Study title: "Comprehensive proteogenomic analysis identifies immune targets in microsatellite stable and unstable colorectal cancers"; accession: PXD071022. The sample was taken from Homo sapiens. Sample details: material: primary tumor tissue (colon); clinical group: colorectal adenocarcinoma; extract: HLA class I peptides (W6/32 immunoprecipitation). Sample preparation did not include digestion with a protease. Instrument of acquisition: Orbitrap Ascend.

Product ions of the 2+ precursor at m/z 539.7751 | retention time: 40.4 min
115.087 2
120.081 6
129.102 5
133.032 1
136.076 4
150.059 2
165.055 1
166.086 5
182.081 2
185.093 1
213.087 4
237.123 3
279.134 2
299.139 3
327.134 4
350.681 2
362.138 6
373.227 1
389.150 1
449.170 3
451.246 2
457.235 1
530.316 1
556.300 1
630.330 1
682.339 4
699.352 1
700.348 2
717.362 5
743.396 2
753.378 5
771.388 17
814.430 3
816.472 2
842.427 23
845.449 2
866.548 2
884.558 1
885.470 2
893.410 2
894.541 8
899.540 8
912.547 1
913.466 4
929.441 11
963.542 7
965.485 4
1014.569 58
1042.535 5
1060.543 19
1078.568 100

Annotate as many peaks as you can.
y(1) = 166.086, y(2) = 237.123, b(3) = 457.235, b(4) = 556.300, b(6) = 700.348, b(6)(2+) = 350.681, b(7) = 771.388, b(8) = 842.427, b(9) = 913.466, b(6)-H2O = 682.339, b(7)-H2O = 753.378, a(7) = 743.396, a(8) = 814.430, a(9) = 885.470, imm(F) = 120.081, imm(Y) = 136.076

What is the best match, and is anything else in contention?
RHYVGSAAAF
Probability correct: 99%
Further peaks fit a co-eluting peptide: KIMEQSPDM [z=2] - y(1) = 150.059, y(3) = 362.138, b(3) = 373.227, y(4) = 449.170, b(5) = 630.330, b(6) = 717.362, b(8) = 929.441